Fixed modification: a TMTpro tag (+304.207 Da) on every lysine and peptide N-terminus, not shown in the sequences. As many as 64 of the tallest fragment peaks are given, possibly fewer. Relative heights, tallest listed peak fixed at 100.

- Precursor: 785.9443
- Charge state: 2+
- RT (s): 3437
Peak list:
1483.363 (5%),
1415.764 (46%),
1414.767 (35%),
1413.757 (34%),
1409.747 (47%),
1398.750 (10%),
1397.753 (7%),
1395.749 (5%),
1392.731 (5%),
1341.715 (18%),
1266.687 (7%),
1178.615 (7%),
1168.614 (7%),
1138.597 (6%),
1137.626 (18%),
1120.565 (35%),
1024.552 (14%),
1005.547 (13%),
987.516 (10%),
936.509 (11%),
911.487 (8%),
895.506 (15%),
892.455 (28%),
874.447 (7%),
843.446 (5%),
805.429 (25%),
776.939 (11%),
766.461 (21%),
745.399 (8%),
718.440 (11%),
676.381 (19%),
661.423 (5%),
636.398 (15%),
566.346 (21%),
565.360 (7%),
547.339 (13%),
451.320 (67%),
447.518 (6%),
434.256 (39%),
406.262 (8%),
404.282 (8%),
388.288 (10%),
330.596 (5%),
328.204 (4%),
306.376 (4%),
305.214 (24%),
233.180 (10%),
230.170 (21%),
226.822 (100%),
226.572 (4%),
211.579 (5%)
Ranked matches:
1. ELEESIDK	0.99
Modified residues: only the fixed ones | Elemental formula: C56[13C]14H117N11[15N]4O24 | Error: -0.4 ppm | Explained intensity: 45% | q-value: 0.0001 | Species: Bdellovibrio bacteriovorus | Precursor neutral mass: 1569.874 Da | Order not fixed by the main ion series: none
Annotation:
| m/z | ion |
|---|---|
| 451.320 | y1 |
| 566.346 | y2 |
| 766.461 | y4 |
| 895.506 | y5 |
| 1024.552 | y6 |
| 1137.626 | y7 |
| 434.256 | b1 |
| 547.339 | b2 |
| 676.381 | b3 |
| 805.429 | b4 |
| 892.455 | b5 |
| 1005.547 | b6 |
| 1120.565 | b7 |
| 661.423 | y3-18 |
| 874.447 | b5-18 |
| 987.516 | b6-18 |
| 406.262 | a1 |
| 776.939 | p-18^2 |
| 305.214 | intact tag |

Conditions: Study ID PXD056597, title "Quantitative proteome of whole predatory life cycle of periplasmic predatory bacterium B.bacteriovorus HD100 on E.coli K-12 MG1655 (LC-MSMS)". The sample comes from Bdellovibrio bacteriovorus HD100. Conditions of this sample: strain: HD100 and K-12 MG1655; material: cell pellet; genotype: wild type; medium: Ca/HEPES buffer. Peptides were generated by digestion with trypsin. The experiment used Orbitrap Fusion Lumos as its mass spectrometer.